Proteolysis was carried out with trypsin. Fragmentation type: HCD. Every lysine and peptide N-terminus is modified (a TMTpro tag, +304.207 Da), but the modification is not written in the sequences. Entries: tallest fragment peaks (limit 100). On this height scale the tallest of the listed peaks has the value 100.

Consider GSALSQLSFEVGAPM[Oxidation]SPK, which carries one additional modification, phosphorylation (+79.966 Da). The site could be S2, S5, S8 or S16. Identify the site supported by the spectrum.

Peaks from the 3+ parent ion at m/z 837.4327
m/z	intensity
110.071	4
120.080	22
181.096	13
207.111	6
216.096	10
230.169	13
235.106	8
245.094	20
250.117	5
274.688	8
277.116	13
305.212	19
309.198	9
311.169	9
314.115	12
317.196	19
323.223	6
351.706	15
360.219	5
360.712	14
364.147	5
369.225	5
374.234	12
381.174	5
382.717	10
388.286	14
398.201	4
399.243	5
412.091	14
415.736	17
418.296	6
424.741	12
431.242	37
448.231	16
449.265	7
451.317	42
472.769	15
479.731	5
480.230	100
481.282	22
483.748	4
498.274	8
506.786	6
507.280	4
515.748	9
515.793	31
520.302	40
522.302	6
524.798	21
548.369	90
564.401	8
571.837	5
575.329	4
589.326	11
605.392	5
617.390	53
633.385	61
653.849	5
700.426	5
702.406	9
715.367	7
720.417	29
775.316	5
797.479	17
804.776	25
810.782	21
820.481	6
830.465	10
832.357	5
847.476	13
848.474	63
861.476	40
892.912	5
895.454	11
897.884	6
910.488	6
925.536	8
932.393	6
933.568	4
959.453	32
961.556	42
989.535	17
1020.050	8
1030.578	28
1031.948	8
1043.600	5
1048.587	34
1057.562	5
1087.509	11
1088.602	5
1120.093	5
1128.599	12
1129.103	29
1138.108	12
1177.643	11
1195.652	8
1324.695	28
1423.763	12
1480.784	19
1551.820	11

On the basis of y5 2+ at 480.230, y5 at 959.453 and b8 at 1048.587, the site that fits is S16, not S8. Modification at S16 explains y5 2+ at 480.230, b6 at 848.474 and b7 at 961.556; modification at S5 does not. With the modification on S16 there is a fit to y5 2+ at 480.230, b4 at 633.385 and b6 at 848.474; with it on S2 there is not. Site = S16; peptide = GSALSQLSFEVGAPM[Oxidation]S[Phospho]PK.

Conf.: confident
Fragment matches:
ion	m/z
y1	451.32
y2	548.37
y2 2+	274.69
y3	715.37
y5	959.45
y5 2+	480.23
y6 2+	515.75
y7	1087.51
b2	449.27
b3	520.30
b4	633.39
b5	720.42
b6	848.47
b7	961.56
b8	1048.59
b9	1195.65
b10	1324.70
b11	1423.76
b12	1480.78
b13	1551.82
y3-H3PO4	617.39
y3-H3PO4 2+	309.20
y4-H3PO4 2+	382.72
y5-H3PO4	861.48
y5-CH4SO	895.45
y5-H3PO4 2+	431.24
y5-CH4SO 2+	448.23
y6-CH4SO 2+	483.75
y7-H3PO4	989.54
y8-H3PO4	1088.60
b5-H2O	702.41
b6-H2O	830.47
b8-H2O	1030.58
b9-H2O	1177.64
a4	605.39
a6	820.48
a7	933.57
parent-H3PO4 3+	804.78
int(SF-CO)	207.11
int(SQ)	216.10
int(SF)	235.11
int(PM[Oxidation])	245.09
int(FE)	277.12
int(SFE)	364.15
int(PM[Oxidation]S[Phospho])	412.09
Imm-F	120.08
whole tag	305.21